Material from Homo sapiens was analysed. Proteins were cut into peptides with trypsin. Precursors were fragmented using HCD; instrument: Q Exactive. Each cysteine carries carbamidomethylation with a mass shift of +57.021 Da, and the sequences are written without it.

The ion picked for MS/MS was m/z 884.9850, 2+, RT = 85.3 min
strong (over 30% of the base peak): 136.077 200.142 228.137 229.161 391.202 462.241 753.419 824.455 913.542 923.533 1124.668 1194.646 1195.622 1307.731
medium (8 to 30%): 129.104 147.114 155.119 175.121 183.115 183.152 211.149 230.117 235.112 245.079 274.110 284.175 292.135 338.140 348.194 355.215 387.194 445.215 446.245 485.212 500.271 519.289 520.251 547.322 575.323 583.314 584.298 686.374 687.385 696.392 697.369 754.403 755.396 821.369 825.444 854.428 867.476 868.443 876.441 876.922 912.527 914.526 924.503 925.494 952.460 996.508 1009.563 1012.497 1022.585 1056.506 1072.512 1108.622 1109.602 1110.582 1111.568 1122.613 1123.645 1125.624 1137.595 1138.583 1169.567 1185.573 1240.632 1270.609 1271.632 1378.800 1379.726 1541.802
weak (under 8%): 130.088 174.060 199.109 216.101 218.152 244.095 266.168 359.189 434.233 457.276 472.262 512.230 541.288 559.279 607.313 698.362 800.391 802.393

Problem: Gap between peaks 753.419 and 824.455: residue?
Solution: Subtraction gives 71.036, which matches the residue mass of alanine (A) (71.037).

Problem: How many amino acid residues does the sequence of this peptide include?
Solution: Length: 17 residues.

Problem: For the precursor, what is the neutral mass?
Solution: Computed: 1767.955 Da. Method: (m/z − 1.00728) × 2.

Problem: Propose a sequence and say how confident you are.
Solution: NIYAIGDVVAGPMLAHK (99%)

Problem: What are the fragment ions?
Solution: y1-H2O at 129.104, y1-NH3 at 130.088, Y immonium at 136.077, y1 at 147.114, a2 at 200.142, b2 at 228.137, y2 at 284.175, internal IYA at 348.194, y3 at 355.215, b3 at 391.202, b4-NH3 at 445.215, b4 at 462.241, b5 at 575.323, y6 at 696.392, y7 at 753.419, y8 at 824.455, y9 at 923.533, y10 at 1022.585, y12 at 1194.646, y13 at 1307.731, y15 at 1541.802

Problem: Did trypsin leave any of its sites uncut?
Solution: No.

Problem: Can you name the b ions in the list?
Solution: b2, b3, b4 and b5.

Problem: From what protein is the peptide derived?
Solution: Dihydrolipoyl dehydrogenase, mitochondrial (DLD, P09622), residues 349 to 365.

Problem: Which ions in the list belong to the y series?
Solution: y1, y2, y3, y6, y7, y8, y9, y10, y12, y13 and y15.